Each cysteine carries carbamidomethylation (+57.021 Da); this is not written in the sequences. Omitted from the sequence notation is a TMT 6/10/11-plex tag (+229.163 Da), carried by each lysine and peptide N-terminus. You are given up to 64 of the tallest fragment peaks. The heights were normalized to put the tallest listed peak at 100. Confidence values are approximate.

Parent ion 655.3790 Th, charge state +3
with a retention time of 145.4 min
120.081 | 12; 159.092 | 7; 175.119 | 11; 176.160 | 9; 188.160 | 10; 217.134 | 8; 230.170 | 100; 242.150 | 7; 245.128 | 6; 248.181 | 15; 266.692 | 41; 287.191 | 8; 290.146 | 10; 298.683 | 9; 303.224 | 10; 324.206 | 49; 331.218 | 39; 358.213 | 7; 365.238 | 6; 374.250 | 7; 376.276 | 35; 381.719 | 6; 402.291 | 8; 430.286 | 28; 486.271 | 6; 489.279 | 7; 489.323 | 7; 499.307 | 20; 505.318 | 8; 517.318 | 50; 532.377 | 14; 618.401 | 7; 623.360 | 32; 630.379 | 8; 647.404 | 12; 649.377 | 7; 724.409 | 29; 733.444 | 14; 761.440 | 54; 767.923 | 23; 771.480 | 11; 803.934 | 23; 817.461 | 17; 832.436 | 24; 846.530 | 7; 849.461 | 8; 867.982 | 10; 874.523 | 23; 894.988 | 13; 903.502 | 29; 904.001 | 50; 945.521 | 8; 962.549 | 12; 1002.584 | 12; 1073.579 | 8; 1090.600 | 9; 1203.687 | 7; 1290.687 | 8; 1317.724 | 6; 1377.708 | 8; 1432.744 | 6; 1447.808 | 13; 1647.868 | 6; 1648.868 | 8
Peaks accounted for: {"y1+": 376.276, "y2+": 532.377, "y2++": 266.692, "y3+": 647.404, "y3++": 324.206, "y4++": 381.719, "y5+": 849.461, "y6+": 962.549, "y7+": 1090.600, "y8+": 1203.687, "y10+": 1447.808, "y10++": 724.409, "y11++": 767.923, "y12++": 817.461, "b1+": 331.218, "b2+": 430.286, "b3+": 517.318, "b5+": 761.440, "b6+": 874.523, "b7+": 1002.584, "b10+": 1317.724, "b11+": 1432.744, "y3-NH3+": 630.379, "y5-NH3+": 832.436, "y6-NH3+": 945.521, "y7-NH3+": 1073.579, "b3-H2O+": 499.307, "a1+": 303.224, "a2+": 402.291, "a3+": 489.323, "a5+": 733.444, "a6+": 846.530, "p-H2O+++": 649.377, "int PF-CO": 217.134, "int LQ": 242.150, "int PF": 245.128, "int PFL": 358.213, "int PFLQ": 486.271, "immonium F": 120.081, "intact tag": 230.170}
Best candidate: TVSPFLQLSDDRK
Match probability: 0.99
Modified residues: only the fixed ones
Formula: C82[13C]8H148N20[15N]2O26
Calculated monoisotopic mass: 1963.1144 Da
Protein match: B box and SPRY domain-containing protein (BSPRY, Q5W0U4)
Observed mass: 1963.115 Da
Order taken from the database: P4-F5

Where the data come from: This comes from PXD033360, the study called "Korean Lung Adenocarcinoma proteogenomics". The sample comes from Homo sapiens. Experimental condition: material: lung tissue; clinical group: never-smoker lung adenocarcinoma without EGFR or ALK alteration; extract: tryptic peptides, high-pH reversed-phase fraction, global proteome; fraction: 13. Digest: trypsin. Acquisition: HCD on Q Exactive.